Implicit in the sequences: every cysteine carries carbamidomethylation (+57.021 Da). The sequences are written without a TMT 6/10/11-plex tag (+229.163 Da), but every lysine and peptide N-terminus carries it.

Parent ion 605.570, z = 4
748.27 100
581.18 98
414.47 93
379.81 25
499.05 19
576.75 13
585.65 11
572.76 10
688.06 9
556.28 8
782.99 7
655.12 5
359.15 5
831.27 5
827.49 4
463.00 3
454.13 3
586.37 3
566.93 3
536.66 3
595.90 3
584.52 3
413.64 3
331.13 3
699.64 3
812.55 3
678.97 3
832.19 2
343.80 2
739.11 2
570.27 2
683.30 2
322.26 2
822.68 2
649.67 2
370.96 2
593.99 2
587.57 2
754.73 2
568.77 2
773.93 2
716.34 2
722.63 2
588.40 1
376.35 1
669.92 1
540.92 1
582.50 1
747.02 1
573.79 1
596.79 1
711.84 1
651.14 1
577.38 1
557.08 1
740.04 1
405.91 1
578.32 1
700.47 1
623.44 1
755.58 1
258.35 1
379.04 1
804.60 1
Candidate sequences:
- REQDS(ph)PPMKPGALDAIR: 0.99
PTMs: phosphorylation on S5
Elemental formula: C95[13C]8H174N27[15N]2O33PS
Source protein: Reticulon-1 (Rtn1, Q8K0T0)
Position in protein: 483-499
Neutral mass: 2418.251 Da
Peak labels: 359.15 -> y3, 379.81 -> b4^2, 414.47 -> b5-H3PO4^2, 499.05 -> y12^3, 570.27 -> y5-NH3, 576.75 -> b8-H3PO4^2 or y9-H2O^2, 581.18 -> prec-H3PO4^4, 585.65 -> y9^2, 688.06 -> b14^3, 699.64 -> y11^2, 748.27 -> y12^2, 812.55 -> y8, 827.49 -> b5-H3PO4

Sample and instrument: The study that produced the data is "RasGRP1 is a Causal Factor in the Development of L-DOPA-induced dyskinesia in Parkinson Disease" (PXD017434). The sample was prepared from Mus musculus. Sample details: material: striatum; treatment: L-DOPA; extract: phosphopeptide enrichment (Fe-NTA). The proteins were cleaved with trypsin. Instrument = Orbitrap Fusion; fragmentation = CID. Expect fragment mass errors of up to 0.5 m/z.